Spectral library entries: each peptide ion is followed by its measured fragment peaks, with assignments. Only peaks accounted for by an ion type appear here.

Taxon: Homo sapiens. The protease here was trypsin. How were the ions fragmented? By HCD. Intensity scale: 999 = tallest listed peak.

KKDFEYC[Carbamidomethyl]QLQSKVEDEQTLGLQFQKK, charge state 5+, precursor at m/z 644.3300
101.071 459 imm. Q
102.055 237 imm. E
120.081 671 imm. F
129.102 892 b2++
130.086 149 y1-NH3+
133.043 254 imm. C(cam)
136.076 999 imm. Y
147.113 244 y1+
187.144 145 internal TL-CO
197.128 121 internal TL-H2O
215.139 171 internal TL
242.150 163 internal QL
275.207 161 y2+
406.202 187 b6++
424.753 243 y7++
481.294 171 y8++
486.218 126 b7++
531.818 182 y9++
550.247 131 b8++
550.334 216 y4+
648.336 161 b5+
661.362 127 y5-NH3+
678.392 228 y5+
707.051 264 y18+++
749.738 163 y19+++
803.080 246 y20+++
831.937 163 y14++
848.498 637 y7+
939.502 208 y16++
Reliability: confident

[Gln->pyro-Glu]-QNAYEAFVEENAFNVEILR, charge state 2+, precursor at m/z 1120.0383
120.081 54 imm. F
136.076 492 imm. Y
175.119 143 y1+
269.124 36 a3+
288.204 171 y2+
293.112 277 internal YE
297.120 259 b3+
364.150 440 internal AYE
401.289 196 y3+
432.186 487 a4+
460.183 629 b4+
530.327 286 y4+
571.215 51 b5-H2O+
589.224 691 b5+
629.400 84 y5+
642.249 75 b6-H2O+
660.262 999 b6+
743.430 289 y6+
807.333 277 b7+
890.516 347 y7+
961.548 158 y8+
1075.583 310 y9+
1204.632 455 y10+
1333.671 921 y11+
1349.566 86 b12+
1432.742 594 y12+
1579.814 281 y13+
1650.867 86 y14+
Reliability: confident

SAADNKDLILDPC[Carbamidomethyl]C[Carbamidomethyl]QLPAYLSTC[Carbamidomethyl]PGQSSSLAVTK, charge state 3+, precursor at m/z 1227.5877
129.102 66 y1-H2O+
169.097 110 internal PA
248.159 217 y2+
258.090 88 internal PC[Carbamidomethyl]
289.097 65 internal C[Carbamidomethyl]Q
332.159 198 internal PAY
347.227 113 y3+
418.265 115 y4+
445.244 101 internal LPAY
537.791 89 y11++
546.177 213 internal PC[Carbamidomethyl]C[Carbamidomethyl]Q
659.261 320 internal PC[Carbamidomethyl]C[Carbamidomethyl]QL
702.304 89 b7+
792.446 123 y8+
815.388 222 b8+
851.386 131 b15++
907.920 151 b16++
911.439 70 b9-NH3+
928.470 460 b9+
933.963 310 y18++
1041.558 369 b10+
1073.509 103 b19++
1074.576 999 y11+
1139.552 72 b11-NH3+
1156.579 725 b11+
1234.599 319 y12+
1236.601 82 b12-NH3+
1263.100 152 y23++
1263.595 257 y23++ iso1
1335.667 208 y13+
1422.685 479 y14+
1535.771 251 y15+
1866.920 518 y18+
Reliability: confident